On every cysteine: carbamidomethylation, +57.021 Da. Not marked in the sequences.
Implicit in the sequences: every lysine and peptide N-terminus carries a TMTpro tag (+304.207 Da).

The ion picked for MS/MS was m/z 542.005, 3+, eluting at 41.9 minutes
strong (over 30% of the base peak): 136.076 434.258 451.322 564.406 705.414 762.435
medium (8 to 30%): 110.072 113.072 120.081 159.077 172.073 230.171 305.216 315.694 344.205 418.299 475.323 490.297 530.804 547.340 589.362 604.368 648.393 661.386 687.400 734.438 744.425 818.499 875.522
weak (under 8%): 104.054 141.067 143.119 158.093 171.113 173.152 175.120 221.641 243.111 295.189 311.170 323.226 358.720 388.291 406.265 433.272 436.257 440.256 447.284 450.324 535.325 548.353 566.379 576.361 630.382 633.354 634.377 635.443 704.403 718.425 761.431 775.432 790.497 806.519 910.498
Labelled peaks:
ion	m/z
int TG-H2O	141.067
int GL-CO	143.119
int TG	159.077
int GL	171.113
int GN	172.073
int GNA	243.111
intact tag	305.216
a1	406.265
b1	434.258
y1	451.322
b2	547.340
y2	564.406
b3-H2O	630.382
y3	635.443
b3	648.393
b4-H2O	687.400
b4	705.414
y5	806.519
b5	818.499
b6	875.522
Candidates, best first:
  ELTGLGNALK, 99%
Molecular formula: C60[13C]14H128N14[15N]4O21
Bonds covered: 9 of 9
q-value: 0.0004
Source protein: Very long-chain specific acyl-CoA dehydrogenase, mitochondrial (Acadvl, P50544)
Position in protein: 484-493
Organism: Mus musculus
Measured neutral mass: 1622.993 Da

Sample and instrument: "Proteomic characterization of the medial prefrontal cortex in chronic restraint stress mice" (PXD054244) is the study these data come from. In terms of species, the sample is from Mus musculus. Sample conditions: material: medial prefrontal cortex. The digest was prepared with trypsin. The spectra were recorded on Orbitrap Fusion Lumos.